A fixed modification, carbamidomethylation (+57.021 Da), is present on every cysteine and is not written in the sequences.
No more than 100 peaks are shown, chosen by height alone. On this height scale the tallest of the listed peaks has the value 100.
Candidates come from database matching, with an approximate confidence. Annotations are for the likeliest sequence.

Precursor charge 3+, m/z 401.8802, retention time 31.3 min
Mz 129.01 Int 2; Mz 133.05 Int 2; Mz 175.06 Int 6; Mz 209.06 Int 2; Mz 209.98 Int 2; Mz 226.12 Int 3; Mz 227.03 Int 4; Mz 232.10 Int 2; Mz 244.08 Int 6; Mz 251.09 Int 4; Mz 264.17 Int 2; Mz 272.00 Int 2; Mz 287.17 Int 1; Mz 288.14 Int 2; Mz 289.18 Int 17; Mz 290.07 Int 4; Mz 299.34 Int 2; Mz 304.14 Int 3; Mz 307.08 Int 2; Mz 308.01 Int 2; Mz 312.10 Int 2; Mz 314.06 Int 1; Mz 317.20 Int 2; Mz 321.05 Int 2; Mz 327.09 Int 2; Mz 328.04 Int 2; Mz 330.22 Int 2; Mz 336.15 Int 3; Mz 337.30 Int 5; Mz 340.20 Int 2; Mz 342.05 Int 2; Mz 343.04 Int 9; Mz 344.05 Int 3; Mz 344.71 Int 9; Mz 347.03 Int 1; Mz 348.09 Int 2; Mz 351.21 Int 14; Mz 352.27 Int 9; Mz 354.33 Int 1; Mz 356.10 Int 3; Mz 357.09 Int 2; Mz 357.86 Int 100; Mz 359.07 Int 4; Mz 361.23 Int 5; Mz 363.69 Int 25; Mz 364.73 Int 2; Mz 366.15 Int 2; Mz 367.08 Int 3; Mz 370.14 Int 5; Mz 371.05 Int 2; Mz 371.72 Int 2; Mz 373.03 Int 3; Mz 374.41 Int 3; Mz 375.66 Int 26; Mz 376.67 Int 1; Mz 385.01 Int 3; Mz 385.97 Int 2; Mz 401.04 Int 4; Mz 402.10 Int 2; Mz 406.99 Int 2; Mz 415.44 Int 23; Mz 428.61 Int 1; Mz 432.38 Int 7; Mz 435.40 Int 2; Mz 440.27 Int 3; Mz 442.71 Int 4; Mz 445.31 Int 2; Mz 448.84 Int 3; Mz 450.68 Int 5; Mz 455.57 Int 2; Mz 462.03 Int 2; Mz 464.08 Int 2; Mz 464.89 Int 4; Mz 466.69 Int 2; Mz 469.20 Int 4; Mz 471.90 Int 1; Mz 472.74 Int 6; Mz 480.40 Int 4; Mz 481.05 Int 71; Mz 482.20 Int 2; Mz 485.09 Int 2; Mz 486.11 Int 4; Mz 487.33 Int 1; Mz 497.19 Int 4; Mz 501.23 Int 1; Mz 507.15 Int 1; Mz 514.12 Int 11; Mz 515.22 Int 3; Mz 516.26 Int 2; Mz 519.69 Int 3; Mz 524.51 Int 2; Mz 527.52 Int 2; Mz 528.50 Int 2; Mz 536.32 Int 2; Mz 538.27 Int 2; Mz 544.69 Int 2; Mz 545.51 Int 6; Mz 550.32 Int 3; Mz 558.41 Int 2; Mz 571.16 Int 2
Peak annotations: b2 at 244.08, y2 at 304.14, y5++ at 351.21, y8-H2O+++ at 357.86, y8+++ at 363.69, y6++ at 415.44, y7++ at 481.05
Peptide call: DQMKRIQER
Match confidence: 99%
Mods: none | Monoisotopic mass: 1202.6190 Da | Precursor error: -0.2 ppm | Share of listed intensity explained: 43% | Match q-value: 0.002 | Protein match: Clathrin light chain (clc1, Q9USP6) | Location: 115-123 | Observed mass: 1202.619 Da | Order not shown by the fragments: R5-Q7, E8-R9

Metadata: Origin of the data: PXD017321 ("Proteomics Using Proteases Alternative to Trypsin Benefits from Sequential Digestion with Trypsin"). Organism(s): Schizosaccharomyces pombe OY26. Cells lysed in RIPA with protease inhibitors, short in-gel run on 4-12% Bis-Tris gel, reduction/alkylation, in-gel digestion (AspN or GluC, 16 h), C18 StageTip desalting; nanoLC C18 110 min gradient, Orbitrap Elite, top-20 CID in ion trap. Recorded for this sample: strain: oy26; material: whole cell lysate; extract: in-gel digest with AspN. Enzyme used for proteolysis: Asp-N. Instrument used: LTQ Orbitrap Elite. Fragmentation used: CID. Fragment m/z values are accurate only to about 0.5.